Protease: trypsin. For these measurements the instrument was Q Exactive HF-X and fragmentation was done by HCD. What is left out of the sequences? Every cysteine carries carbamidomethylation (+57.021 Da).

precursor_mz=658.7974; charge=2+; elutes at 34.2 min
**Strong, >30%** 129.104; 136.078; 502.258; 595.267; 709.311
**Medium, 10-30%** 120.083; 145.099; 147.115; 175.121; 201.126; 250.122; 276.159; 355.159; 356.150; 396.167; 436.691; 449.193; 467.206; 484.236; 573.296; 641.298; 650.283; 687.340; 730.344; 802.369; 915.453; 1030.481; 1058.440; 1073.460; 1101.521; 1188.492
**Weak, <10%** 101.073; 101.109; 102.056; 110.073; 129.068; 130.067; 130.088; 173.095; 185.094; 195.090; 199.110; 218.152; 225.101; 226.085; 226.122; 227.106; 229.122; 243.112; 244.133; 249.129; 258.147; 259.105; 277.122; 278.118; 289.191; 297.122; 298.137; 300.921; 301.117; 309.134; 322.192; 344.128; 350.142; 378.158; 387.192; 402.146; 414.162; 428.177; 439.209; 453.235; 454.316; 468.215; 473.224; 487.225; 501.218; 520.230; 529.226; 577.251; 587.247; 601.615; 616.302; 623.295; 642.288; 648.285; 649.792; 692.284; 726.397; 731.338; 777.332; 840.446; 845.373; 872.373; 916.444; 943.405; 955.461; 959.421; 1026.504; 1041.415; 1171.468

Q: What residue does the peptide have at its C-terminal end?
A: Arginine, symbol R.

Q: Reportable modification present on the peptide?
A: No modification to report.

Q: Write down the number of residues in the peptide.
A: Residues: 10.

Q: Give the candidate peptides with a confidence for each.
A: KDNNDNYMFR
Estimated confidence: 0.99
Competing matches: none close

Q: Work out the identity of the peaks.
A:
136.078 Y immonium
1188.492 y9
650.283 precursor-NH3++
1073.460 y8
120.083 F immonium
730.344 y5
175.121 y1
845.373 y6
227.106 b2-NH3
959.421 y7
226.122 b2-H2O
616.302 y4
453.235 y3
322.192 y2
244.133 b2
649.792 precursor-H2O++
587.247 b5
101.109 a1
1171.468 y9-NH3

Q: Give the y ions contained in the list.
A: y1, y2, y3, y4, y5, y6, y7, y8 and y9.

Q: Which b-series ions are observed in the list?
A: b2 and b5.

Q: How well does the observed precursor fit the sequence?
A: The error is +14.2 ppm, given a calculated m/z of 658.7880.

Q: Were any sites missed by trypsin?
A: 1 altogether: after K1.